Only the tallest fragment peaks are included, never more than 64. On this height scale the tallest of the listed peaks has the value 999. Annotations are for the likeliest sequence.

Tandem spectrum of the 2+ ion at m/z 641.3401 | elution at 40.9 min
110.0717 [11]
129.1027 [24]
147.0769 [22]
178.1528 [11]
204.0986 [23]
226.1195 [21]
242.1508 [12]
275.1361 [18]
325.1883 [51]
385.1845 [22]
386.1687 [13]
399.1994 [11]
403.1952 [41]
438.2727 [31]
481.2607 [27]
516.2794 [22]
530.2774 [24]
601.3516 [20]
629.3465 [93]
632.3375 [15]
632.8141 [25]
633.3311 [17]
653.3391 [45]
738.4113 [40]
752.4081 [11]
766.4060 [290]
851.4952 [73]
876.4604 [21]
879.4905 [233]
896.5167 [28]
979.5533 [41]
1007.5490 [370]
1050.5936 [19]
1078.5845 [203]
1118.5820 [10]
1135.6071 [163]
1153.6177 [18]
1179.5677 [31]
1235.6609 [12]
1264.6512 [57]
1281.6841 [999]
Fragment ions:
147.0769: y1
204.0986: y2
275.1361: y3
403.1952: y4
516.2794: y5
653.3391: y6
752.4081: y7
530.2774: b4
629.3465: b5
766.4060: b6
879.4905: b7
1007.5490: b8
1078.5845: b9
1135.6071: b10
385.1845: y4-H2O
386.1687: y4-NH3
1118.5820: b10-NH3
601.3516: a5
738.4113: a6
851.4952: a7
979.5533: a8
1050.5936: a9
632.3375: parent-H2O++
1281.6841: parent
242.1508: internal IQ
110.0717: H immonium
Potential peptides: {"MREIVHIQAGQ": 0.50, "MREIVHLQAGQ": 0.50}
Leucine and isoleucine cannot be told apart here.

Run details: The material is from Homo sapiens. HLA class I complexes immunoprecipitated with W6/32 antibody, eluted with acetic acid, peptides separated on ProSwift RP-1S into two pooled fractions (even/odd), label-free, Orbitrap Fusion Lumos. Sample conditions: strain: HCT116; material: colon cancer cells. The peptides went into the measurement without being digested by a protease. Data were collected on Orbitrap Fusion Lumos.